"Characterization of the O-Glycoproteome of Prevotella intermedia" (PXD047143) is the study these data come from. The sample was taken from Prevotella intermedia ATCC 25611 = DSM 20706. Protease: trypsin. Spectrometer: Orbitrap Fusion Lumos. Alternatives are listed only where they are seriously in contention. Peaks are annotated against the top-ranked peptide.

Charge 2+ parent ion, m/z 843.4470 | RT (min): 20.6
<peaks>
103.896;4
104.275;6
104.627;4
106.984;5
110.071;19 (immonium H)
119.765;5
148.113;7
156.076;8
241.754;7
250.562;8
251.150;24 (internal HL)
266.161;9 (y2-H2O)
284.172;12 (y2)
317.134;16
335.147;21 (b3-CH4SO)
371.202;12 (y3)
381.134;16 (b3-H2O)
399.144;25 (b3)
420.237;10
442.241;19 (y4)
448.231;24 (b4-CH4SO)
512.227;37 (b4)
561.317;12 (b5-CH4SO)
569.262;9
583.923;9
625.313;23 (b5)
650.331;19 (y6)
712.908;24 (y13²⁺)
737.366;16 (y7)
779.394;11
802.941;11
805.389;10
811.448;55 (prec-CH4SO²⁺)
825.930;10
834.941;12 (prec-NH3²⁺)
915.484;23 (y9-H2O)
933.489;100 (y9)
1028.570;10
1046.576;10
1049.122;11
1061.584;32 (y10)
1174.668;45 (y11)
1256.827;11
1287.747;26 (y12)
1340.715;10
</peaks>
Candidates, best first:
#1 NM(ox)HLLKPVSAHASHK (0.99)
Calculated monoisotopic mass: 1684.8831 Da
Explained intensity: 76%